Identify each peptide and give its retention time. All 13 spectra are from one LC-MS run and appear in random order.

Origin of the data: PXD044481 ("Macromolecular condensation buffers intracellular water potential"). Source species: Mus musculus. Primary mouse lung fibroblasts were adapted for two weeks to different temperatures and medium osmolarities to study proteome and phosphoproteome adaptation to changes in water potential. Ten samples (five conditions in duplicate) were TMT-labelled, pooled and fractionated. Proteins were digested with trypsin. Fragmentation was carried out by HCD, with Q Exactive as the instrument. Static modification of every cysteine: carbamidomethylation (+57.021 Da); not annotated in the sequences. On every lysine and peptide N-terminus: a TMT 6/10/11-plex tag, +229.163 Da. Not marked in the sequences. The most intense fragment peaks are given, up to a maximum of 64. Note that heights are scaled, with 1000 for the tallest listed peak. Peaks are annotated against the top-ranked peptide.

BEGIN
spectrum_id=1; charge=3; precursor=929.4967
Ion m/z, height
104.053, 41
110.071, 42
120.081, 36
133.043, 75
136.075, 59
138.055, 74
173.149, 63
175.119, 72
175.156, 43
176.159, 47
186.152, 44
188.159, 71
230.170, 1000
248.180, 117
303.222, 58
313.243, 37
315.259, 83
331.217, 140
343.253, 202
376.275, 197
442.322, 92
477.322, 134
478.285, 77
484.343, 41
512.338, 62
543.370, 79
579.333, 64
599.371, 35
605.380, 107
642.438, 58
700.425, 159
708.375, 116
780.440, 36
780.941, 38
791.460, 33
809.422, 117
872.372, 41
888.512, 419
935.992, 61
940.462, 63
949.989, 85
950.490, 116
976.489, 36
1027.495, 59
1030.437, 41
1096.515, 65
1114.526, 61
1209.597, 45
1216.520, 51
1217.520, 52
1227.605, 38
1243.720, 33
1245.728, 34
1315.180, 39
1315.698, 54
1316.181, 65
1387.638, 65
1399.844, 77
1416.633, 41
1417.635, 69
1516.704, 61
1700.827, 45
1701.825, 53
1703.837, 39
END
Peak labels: 376.275: y1, 477.322: y2, 605.380: y3, 791.460: y4, 888.512: y5, 1399.844: y8, 700.425: y8²⁺, 780.440: y9²⁺, 331.217: b1, 478.285: b2, 579.333: b3, 708.375: b4, 809.422: b5, 940.462: b6, 1027.495: b7, 1114.526: b8, 1227.605: b9, 1387.638: b10, 949.989: b13²⁺, 1096.515: b8-H2O, 1209.597: b9-H2O, 303.222: a1, 512.338: int(PGK), 104.053: immonium M, 120.081: immonium F, 133.043: immonium C(cam), 230.170: intact tag, 780.941: y9²⁺ M+1, 950.490: b13²⁺ M+1
Peptide: TFTETMSSLCPGKPWQTK - very high, 99%
Elution time: 128.6 minutes

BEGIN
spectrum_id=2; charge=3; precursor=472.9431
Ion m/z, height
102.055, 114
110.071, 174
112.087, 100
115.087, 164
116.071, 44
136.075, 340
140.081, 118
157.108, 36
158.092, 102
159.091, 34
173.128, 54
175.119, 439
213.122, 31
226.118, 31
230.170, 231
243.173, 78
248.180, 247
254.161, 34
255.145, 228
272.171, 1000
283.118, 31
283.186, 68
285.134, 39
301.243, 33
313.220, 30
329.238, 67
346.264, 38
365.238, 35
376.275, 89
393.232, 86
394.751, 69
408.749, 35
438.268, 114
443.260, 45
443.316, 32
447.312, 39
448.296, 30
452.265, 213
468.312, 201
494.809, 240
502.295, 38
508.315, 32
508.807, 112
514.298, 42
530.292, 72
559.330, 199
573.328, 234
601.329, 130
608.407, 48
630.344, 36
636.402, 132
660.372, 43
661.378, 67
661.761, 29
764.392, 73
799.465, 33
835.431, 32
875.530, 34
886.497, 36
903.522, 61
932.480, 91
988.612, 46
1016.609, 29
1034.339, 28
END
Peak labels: 175.119: y1, 272.171: y2, 514.298: y4, 601.329: y5, 764.392: y6, 835.431: y7, 932.480: y8, 329.238: b1, 243.173: b2²⁺, 408.749: b5²⁺, 903.522: b6, 452.265: b6²⁺, 1016.609: b7, 508.807: b7²⁺, 573.328: b8²⁺, 157.108: y1-H2O, 158.092: y1-NH3, 254.161: y2-H2O, 255.145: y2-NH3, 468.312: b2-NH3, 283.186: b3-NH3²⁺, 636.402: b4-NH3, 799.465: b5-NH3, 886.497: b6-NH3, 443.260: b6-H2O²⁺, 301.243: a1, 875.530: a6, 988.612: a7, 102.055: immonium E, 112.087: immonium R-NH3, 136.075: immonium Y, 230.170: intact tag
Peptide: VRPAYSLEPR - very high, 99%
Elution time: 65.4 minutes

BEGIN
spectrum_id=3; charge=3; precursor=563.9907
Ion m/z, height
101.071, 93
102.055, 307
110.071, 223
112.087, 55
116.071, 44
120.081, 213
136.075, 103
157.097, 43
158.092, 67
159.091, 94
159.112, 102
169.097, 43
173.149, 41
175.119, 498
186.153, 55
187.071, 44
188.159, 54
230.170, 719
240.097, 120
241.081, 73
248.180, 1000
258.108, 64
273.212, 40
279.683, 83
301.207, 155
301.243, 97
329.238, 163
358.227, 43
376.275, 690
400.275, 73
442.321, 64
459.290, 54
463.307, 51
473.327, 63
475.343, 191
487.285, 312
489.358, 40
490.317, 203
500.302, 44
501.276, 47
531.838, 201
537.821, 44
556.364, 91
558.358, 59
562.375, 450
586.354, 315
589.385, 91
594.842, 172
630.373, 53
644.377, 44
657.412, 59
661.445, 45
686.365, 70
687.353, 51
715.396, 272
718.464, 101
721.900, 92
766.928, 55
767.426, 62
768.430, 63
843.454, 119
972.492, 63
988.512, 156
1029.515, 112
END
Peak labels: 376.275: y1, 475.343: y2, 562.375: y3, 661.445: y4, 718.464: y5, 301.207: b1, 487.285: b2, 586.354: b3, 715.396: b4, 843.454: b5, 972.492: b6, 1029.515: b7, 273.212: a1, 459.290: a2, 558.358: a3, 101.071: immonium Q, 102.055: immonium E, 159.091: immonium W, 230.170: intact tag
Peptide: AWVEQEGVSVK - very high, 99%
Elution time: 96.2 minutes

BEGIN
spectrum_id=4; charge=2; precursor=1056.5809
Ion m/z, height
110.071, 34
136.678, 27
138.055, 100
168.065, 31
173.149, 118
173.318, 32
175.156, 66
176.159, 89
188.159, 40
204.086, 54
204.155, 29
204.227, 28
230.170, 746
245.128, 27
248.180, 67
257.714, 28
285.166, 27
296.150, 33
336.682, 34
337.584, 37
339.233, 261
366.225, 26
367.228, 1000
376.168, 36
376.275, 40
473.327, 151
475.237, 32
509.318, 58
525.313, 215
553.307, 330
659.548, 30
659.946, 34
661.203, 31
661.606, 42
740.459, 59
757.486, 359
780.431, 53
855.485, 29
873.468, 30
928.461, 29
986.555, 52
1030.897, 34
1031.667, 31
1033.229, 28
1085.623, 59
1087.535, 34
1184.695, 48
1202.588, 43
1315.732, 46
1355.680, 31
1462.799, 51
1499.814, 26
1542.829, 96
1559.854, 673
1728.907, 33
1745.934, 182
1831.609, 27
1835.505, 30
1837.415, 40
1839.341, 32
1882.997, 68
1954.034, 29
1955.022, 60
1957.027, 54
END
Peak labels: 376.275: y1, 473.327: y2, 757.486: y5, 986.555: y7, 1085.623: y8, 1184.695: y9, 1315.732: y10, 1462.799: y11, 1559.854: y12, 780.431: y12²⁺, 1745.934: y13, 873.468: y13²⁺, 367.228: b1, 553.307: b2, 928.461: b5, 1355.680: b9, 740.459: y5-NH3, 855.485: y6-NH3, 1542.829: y12-NH3, 1728.907: y13-NH3, 339.233: a1, 525.313: a2, 245.128: int(PF), 285.166: int(AGR), 376.168: int(PFM), 475.237: int(PFMV), 110.071: immonium H, 230.170: intact tag
Peptide: HWPFMVVNDAGRPK - very high, 99%
Elution time: 111.0 minutes

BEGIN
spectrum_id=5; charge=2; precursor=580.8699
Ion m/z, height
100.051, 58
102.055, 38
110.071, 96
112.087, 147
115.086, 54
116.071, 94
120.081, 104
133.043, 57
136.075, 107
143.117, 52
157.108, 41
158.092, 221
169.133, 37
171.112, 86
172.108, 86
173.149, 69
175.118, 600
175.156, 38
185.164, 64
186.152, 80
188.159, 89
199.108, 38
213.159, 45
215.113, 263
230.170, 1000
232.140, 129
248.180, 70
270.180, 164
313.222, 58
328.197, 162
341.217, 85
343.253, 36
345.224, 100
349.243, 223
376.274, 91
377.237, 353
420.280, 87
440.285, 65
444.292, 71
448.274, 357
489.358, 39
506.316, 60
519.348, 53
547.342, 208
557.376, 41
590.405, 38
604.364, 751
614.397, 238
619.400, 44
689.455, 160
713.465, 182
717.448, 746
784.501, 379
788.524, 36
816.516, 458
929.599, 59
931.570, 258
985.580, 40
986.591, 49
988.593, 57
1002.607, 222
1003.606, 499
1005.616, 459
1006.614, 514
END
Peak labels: 175.118: y1, 232.140: y2, 345.224: y3, 444.292: y4, 557.376: y5, 614.397: y6, 713.465: y7, 784.501: y8, 377.237: b1, 448.274: b2, 547.342: b3, 604.364: b4, 717.448: b5, 816.516: b6, 929.599: b7, 157.108: y1-H2O, 158.092: y1-NH3, 215.113: y2-NH3, 328.197: y3-NH3, 349.243: a1, 420.280: a2, 519.348: a3, 689.455: a5, 788.524: a6, 143.117: int(AV-CO), 171.112: int(AV), 185.164: int(IV-CO), 213.159: int(IV), 270.180: int(VGI), 341.217: int(AVGI), 112.087: immonium R-NH3, 120.081: immonium F, 230.170: intact tag
Peptide: FAVGIVIGR - very high, 99%
Elution time: 124.4 minutes

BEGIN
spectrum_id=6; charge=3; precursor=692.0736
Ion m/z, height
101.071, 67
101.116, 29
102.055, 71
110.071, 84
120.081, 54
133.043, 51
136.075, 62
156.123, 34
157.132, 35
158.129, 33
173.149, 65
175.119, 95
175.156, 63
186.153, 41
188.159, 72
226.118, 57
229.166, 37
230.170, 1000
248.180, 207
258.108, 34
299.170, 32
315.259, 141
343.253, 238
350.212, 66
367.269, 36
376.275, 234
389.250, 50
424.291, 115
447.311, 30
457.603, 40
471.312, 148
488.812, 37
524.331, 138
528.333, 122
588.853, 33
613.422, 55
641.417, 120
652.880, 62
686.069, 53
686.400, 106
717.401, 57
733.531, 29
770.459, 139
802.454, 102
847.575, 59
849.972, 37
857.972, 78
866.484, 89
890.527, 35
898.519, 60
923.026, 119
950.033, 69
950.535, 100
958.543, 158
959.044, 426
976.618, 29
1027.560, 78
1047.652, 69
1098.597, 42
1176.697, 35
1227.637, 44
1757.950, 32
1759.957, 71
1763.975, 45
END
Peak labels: 376.275: y1, 733.531: y2, 367.269: y2²⁺, 847.575: y3, 424.291: y3²⁺, 976.618: y4, 488.812: y4²⁺, 1047.652: y5, 524.331: y5²⁺, 1176.697: y6, 588.853: y6²⁺, 652.880: y7²⁺, 717.401: y8²⁺, 802.454: y10²⁺, 866.484: y11²⁺, 343.253: b1, 471.312: b2, 528.333: b3, 641.417: b4, 770.459: b5, 898.519: b6, 1027.560: b7, 1098.597: b8, 1227.637: b9, 849.972: b11²⁺, 857.972: y11-NH3²⁺, 315.259: a1, 613.422: a4, 686.069: p-H2O³⁺, 686.400: p-NH3³⁺, 258.108: int(EQ), 299.170: int(QGL), 101.071: immonium Q, 102.055: immonium E, 230.170: intact tag
Peptide: LQGLEQEAENKK - very high, 99%
Elution time: 95.9 minutes

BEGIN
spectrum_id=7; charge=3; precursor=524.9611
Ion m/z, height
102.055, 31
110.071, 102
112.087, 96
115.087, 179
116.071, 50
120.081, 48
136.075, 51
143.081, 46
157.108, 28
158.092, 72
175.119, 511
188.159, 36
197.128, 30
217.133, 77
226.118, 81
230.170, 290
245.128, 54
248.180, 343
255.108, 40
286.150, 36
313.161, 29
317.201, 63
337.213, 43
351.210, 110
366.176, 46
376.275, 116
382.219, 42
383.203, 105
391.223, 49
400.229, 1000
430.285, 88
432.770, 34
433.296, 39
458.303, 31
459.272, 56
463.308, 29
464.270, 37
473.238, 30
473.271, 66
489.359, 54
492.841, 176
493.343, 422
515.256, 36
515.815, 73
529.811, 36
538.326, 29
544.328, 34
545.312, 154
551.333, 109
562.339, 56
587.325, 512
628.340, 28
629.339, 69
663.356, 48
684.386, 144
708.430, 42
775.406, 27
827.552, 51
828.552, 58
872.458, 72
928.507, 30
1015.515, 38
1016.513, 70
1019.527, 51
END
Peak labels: 175.119: y1, 400.229: y3, 515.256: y4, 628.340: y5, 775.406: y6, 872.458: y7, 317.201: b1, 430.285: b2, 545.312: b3, 351.210: b4²⁺, 473.271: b6²⁺, 529.811: b7²⁺, 587.325: b8²⁺, 157.108: y1-H2O, 158.092: y1-NH3, 286.150: y2-NH3, 382.219: y3-H2O, 383.203: y3-NH3, 684.386: b4-NH3, 391.223: b5-NH3²⁺, 928.507: b6-NH3, 464.270: b6-H2O²⁺, 217.133: int(PF-CO), 226.118: int(PQ), 245.128: int(PF), 473.238: int(PFID), 112.087: immonium R-NH3, 120.081: immonium F, 230.170: intact tag
Peptide: SIDRPFIDPQR - very high, 99%
Elution time: 78.2 minutes

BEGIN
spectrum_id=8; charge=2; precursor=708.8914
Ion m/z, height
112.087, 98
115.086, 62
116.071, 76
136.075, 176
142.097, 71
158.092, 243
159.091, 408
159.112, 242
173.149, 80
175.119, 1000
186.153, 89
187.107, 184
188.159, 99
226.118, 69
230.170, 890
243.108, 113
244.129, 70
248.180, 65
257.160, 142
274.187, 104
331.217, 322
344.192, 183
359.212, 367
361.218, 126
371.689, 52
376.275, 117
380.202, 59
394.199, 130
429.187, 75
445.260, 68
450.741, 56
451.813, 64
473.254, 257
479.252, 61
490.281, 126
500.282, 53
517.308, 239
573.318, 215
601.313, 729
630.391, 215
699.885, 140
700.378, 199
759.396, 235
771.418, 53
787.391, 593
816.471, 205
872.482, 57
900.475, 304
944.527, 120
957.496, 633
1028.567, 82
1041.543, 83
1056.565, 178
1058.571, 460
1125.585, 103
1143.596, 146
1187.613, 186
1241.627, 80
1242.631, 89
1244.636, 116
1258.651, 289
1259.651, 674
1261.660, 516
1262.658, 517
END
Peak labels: 175.119: y1, 274.187: y2, 361.218: y3, 517.308: y5, 630.391: y6, 816.471: y7, 944.527: y8, 1058.571: y9, 359.212: b1, 473.254: b2, 601.313: b3, 787.391: b4, 900.475: b5, 957.496: b6, 1056.565: b7, 1143.596: b8, 158.092: y1-NH3, 257.160: y2-NH3, 344.192: y3-NH3, 500.282: y5-NH3, 1041.543: y9-NH3, 1125.585: b8-H2O, 331.217: a1, 445.260: a2, 573.318: a3, 759.396: a4, 872.482: a5, 1028.567: a7, 699.885: p-H2O²⁺, 700.378: p-NH3²⁺, 159.112: int(VS-CO), 187.107: int(VS), 226.118: int(GVS-H2O), 243.108: int(NQ), 244.129: int(GVS), 429.187: int(NQW), 112.087: immonium R-NH3, 159.091: immonium W, 230.170: intact tag
Peptide: ENQWLGVSVR - very high, 99%
Elution time: 95.4 minutes

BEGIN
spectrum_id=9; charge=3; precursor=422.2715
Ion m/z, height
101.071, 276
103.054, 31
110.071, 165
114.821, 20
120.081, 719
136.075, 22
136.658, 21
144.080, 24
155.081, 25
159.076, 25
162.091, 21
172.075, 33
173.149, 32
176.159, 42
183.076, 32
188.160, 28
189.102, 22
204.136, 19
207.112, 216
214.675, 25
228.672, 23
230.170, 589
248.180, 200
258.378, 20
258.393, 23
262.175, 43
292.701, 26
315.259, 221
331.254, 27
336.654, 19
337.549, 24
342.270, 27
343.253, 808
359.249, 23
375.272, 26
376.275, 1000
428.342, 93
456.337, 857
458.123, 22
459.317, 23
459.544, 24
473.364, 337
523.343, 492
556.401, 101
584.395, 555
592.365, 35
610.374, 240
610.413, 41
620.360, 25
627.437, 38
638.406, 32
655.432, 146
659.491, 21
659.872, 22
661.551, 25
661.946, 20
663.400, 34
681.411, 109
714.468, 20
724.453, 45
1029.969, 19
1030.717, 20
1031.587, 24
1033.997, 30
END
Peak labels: 376.275: y1, 523.343: y2, 262.175: y2²⁺, 610.374: y3, 681.411: y4, 343.253: b1, 456.337: b2, 584.395: b3, 655.432: b4, 359.249: y1-NH3, 592.365: y3-H2O, 663.400: y4-H2O, 638.406: b4-NH3, 724.453: b5-H2O, 315.259: a1, 428.342: a2, 556.401: a3, 627.437: a4, 159.076: int(AS), 101.071: immonium Q, 120.081: immonium F, 230.170: intact tag
Peptide: LLQASFK - very high, 99%
Elution time: 110.2 minutes

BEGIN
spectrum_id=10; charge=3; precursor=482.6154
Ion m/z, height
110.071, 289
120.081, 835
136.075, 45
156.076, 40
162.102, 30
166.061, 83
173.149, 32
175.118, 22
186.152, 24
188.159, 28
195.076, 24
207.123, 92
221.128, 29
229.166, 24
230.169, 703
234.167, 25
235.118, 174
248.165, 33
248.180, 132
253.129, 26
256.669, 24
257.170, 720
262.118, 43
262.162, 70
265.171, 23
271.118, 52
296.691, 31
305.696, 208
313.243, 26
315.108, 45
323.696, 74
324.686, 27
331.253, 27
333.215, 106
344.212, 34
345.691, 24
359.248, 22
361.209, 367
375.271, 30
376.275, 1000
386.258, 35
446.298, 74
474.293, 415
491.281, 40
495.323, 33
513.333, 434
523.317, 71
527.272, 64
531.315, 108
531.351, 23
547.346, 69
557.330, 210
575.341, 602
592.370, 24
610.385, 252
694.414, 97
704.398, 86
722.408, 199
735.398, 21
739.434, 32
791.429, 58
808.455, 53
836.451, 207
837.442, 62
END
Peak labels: 376.275: y1, 513.333: y2, 257.170: y2²⁺, 610.385: y3, 305.696: y3²⁺, 361.209: b1, 474.293: b2, 575.341: b3, 722.408: b4, 836.451: b5, 359.248: y1-NH3, 495.323: y2-H2O, 557.330: b3-H2O, 704.398: b4-H2O, 527.272: b7-NH3²⁺, 333.215: a1, 446.298: a2, 547.346: a3, 694.414: a4, 808.455: a5, 207.123: int(PH-CO), 235.118: int(PH), 262.118: int(FN), 110.071: immonium H, 120.081: immonium F, 230.169: intact tag
Peptide: MLTFNPHK - very high, 99%
Elution time: 86.8 minutes

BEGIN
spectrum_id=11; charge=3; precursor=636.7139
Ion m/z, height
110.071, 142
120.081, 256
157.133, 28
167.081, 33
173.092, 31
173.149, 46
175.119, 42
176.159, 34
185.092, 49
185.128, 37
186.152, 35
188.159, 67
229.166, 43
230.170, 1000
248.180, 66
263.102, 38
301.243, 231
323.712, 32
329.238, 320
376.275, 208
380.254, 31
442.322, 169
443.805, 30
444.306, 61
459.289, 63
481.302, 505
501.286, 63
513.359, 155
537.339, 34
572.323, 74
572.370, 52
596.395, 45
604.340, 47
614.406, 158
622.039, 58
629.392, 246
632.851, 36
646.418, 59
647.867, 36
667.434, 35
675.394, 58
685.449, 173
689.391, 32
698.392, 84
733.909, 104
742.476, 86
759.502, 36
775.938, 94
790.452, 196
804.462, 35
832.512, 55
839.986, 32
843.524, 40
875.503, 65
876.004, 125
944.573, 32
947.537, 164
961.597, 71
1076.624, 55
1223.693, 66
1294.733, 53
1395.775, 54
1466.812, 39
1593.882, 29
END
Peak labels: 376.275: y1, 646.418: y4, 323.712: y4²⁺, 759.502: y5, 380.254: y5²⁺, 961.597: y7, 481.302: y7²⁺, 1076.624: y8, 1223.693: y9, 1294.733: y10, 647.867: y10²⁺, 1395.775: y11, 698.392: y11²⁺, 1466.812: y12, 733.909: y12²⁺, 790.452: y13²⁺, 329.238: b1, 442.322: b2, 513.359: b3, 614.406: b4, 685.449: b5, 832.512: b6, 947.537: b7, 572.370: y3-NH3, 629.392: y4-NH3, 742.476: y5-NH3, 843.524: y6-NH3, 944.573: y7-NH3, 689.391: y11-H2O²⁺, 596.395: b4-H2O, 667.434: b5-H2O, 301.243: a1, 157.133: int(LA-CO), 173.092: int(AT), 185.128: int(LA), 263.102: int(FD), 120.081: immonium F, 230.170: intact tag
Peptide: VLATAFDTTLGGRK - very high, 99%
Elution time: 123.2 minutes

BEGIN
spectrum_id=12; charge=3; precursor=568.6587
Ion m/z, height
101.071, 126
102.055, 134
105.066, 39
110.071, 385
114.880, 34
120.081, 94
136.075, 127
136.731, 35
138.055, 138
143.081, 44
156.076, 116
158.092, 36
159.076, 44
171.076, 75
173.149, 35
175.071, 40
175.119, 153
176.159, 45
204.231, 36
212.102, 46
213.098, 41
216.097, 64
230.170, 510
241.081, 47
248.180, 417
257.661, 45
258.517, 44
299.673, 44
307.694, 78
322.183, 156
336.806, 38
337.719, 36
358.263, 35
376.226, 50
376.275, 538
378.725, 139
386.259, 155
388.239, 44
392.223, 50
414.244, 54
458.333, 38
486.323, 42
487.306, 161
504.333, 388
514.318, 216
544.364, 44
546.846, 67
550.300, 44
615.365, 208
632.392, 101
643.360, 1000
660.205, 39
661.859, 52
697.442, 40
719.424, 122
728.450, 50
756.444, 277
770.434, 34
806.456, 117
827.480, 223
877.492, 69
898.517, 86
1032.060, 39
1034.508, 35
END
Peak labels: 376.275: y1, 504.333: y2, 632.392: y3, 719.424: y4, 806.456: y5, 877.492: y6, 386.259: b2, 514.318: b3, 643.360: b4, 756.444: b5, 827.480: b6, 898.517: b7, 487.306: y2-NH3, 615.365: y3-NH3, 358.263: a2, 486.323: a3, 728.450: a5, 143.081: int(AA), 159.076: int(AS), 175.071: int(SS), 216.097: int(SQ), 101.071: immonium Q, 102.055: immonium E, 230.170: intact tag
Peptide: GVQELAASSQQK - very high, 99%
Elution time: 70.1 minutes

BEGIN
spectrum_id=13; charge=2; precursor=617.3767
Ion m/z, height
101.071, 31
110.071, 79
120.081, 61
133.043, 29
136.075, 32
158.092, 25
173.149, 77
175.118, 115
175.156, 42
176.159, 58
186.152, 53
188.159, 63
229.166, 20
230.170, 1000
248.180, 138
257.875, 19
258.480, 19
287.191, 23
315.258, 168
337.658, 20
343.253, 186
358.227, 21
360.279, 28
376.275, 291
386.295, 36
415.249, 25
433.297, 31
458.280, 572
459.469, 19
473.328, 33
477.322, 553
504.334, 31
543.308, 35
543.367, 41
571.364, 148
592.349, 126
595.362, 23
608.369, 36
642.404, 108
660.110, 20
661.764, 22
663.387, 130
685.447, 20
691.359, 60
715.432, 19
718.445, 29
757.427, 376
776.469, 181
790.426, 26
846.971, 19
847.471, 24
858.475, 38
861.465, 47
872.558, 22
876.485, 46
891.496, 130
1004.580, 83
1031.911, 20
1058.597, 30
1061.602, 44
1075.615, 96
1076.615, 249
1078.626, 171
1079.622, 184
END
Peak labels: 376.275: y1, 477.322: y2, 592.349: y3, 663.387: y4, 776.469: y5, 891.496: y6, 343.253: b1, 458.280: b2, 571.364: b3, 642.404: b4, 757.427: b5, 858.475: b6, 315.258: a1, 543.367: a3, 608.369: p-H2O²⁺, 230.170: intact tag
Peptide: LDLADTK - very high, 99%
Elution time: 86.7 minutes